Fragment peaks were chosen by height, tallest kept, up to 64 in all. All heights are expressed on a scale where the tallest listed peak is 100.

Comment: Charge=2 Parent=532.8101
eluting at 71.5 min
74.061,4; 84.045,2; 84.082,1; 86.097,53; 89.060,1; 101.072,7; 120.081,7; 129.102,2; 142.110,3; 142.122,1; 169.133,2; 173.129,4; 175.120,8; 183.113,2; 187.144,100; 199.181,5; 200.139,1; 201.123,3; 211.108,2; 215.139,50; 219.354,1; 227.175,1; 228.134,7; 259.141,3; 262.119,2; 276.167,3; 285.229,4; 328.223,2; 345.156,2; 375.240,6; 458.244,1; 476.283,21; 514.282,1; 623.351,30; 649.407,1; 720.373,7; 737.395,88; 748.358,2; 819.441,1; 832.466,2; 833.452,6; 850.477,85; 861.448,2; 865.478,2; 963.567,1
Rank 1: TLINFTVTR
Est. probability: 99%
Formula: C48H81N13O14 | Theoretical neutral mass: 1063.6026 Da | Matched intensity: 93% | Protein match: Dynein axonemal heavy chain 9 (DNAH9, Q9NYC9) | Species: Homo sapiens
Explained peaks: {"187.144": "a2", "737.395": "y6", "850.477": "y7", "86.097": "L/I immonium", "215.139": "b2", "623.351": "y5", "476.283": "y4", "175.120": "y1", "720.373": "y6-17", "228.134": "int. IN", "120.081": "F immonium", "833.452": "y7-17", "375.240": "y3", "199.181": "int. LI-28", "74.061": "a1", "173.129": "int. TV-28", "259.141": "y2-17", "201.123": "int. TV", "276.167": "y2", "183.113": "int. TV-18", "328.223": "b3", "832.466": "y7-18", "262.119": "int. NF", "963.567": "y8", "200.139": "int. IN-28", "227.175": "int. LI"}

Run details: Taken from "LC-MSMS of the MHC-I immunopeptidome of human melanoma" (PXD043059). This one is from Homo sapiens. Experimental condition: extract: MHC class I immunoprecipitated peptides. There was no protease digestion in this experiment. Instrument used: orbitrap.